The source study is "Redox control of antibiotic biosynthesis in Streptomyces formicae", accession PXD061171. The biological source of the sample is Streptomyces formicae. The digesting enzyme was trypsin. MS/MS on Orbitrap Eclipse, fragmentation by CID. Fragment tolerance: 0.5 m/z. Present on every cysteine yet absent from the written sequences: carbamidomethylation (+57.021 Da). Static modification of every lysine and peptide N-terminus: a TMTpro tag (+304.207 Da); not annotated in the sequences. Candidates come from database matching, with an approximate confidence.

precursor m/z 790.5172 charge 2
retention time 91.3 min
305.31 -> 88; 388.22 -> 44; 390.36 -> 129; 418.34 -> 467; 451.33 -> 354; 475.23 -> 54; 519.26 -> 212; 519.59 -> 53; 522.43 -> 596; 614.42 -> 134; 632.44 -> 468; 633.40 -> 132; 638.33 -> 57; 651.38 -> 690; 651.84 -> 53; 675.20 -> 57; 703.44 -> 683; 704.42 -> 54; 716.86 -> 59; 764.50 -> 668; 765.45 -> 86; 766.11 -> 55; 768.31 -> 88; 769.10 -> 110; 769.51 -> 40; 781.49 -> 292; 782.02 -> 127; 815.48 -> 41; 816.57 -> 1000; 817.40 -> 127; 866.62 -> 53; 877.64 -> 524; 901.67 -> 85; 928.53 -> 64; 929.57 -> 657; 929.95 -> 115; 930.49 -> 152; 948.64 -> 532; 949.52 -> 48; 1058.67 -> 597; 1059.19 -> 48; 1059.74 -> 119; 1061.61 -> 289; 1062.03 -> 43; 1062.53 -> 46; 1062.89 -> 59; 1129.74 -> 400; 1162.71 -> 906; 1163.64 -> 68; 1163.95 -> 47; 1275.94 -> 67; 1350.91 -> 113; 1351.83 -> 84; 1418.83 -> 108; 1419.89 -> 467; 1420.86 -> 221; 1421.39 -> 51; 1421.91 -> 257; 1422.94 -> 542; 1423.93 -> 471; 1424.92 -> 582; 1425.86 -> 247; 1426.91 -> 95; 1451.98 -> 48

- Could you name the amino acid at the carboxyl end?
  Residue: lysine (K).

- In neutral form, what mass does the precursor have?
  Neutral mass = 2 × (m/z − 1.00728) = 1579.020 Da.

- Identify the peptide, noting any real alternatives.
  LTLALIEAK
Reliability: 99%

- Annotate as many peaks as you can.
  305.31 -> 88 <unassigned>; 388.22 -> 44 <unassigned>; 390.36 -> 129 <a_1>; 418.34 -> 467 <b_1>; 451.33 -> 354 <y_1>; 475.23 -> 54 <unassigned>; 519.26 -> 212 <b_2>; 519.59 -> 53 <unassigned>; 522.43 -> 596 <y_2>; 614.42 -> 134 <b_3-18>; 632.44 -> 468 <b_3>; 633.40 -> 132 <unassigned>; 638.33 -> 57 <unassigned>; 651.38 -> 690 <y_3>; 651.84 -> 53 <unassigned>; 675.20 -> 57 <unassigned>; 703.44 -> 683 <b_4>; 704.42 -> 54 <b_4 isotope>; 716.86 -> 59 <unassigned>; 764.50 -> 668 <y_4>; 765.45 -> 86 <y_4 isotope>; 766.11 -> 55 <unassigned>; 768.31 -> 88 <unassigned>; 769.10 -> 110 <unassigned>; 769.51 -> 40 <unassigned>; 781.49 -> 292 <precursor-18(2+)>; 782.02 -> 127 <unassigned>; 815.48 -> 41 <unassigned>; 816.57 -> 1000 <b_5>; 817.40 -> 127 <b_5 isotope>; 866.62 -> 53 <unassigned>; 877.64 -> 524 <y_5>; 901.67 -> 85 <a_6>; 928.53 -> 64 <unassigned>; 929.57 -> 657 <b_6>; 929.95 -> 115 <unassigned>; 930.49 -> 152 <unassigned>; 948.64 -> 532 <y_6>; 949.52 -> 48 <y_6 isotope>; 1058.67 -> 597 <b_7>; 1059.19 -> 48 <unassigned>; 1059.74 -> 119 <unassigned>; 1061.61 -> 289 <y_7>; 1062.03 -> 43 <unassigned>; 1062.53 -> 46 <unassigned>; 1062.89 -> 59 <unassigned>; 1129.74 -> 400 <b_8>; 1162.71 -> 906 <y_8>; 1163.64 -> 68 <y_8 isotope>; 1163.95 -> 47 <unassigned>; 1275.94 -> 67 <unassigned>; 1350.91 -> 113 <unassigned>; 1351.83 -> 84 <unassigned>; 1418.83 -> 108 <unassigned>; 1419.89 -> 467 <unassigned>; 1420.86 -> 221 <unassigned>; 1421.39 -> 51 <unassigned>; 1421.91 -> 257 <unassigned>; 1422.94 -> 542 <unassigned>; 1423.93 -> 471 <unassigned>; 1424.92 -> 582 <unassigned>; 1425.86 -> 247 <unassigned>; 1426.91 -> 95 <unassigned>; 1451.98 -> 48 <unassigned>

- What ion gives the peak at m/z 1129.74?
  The peak at m/z 1129.74 is the ion b_8, which here means the first 8 residues (LTLALIEA), charge 1+.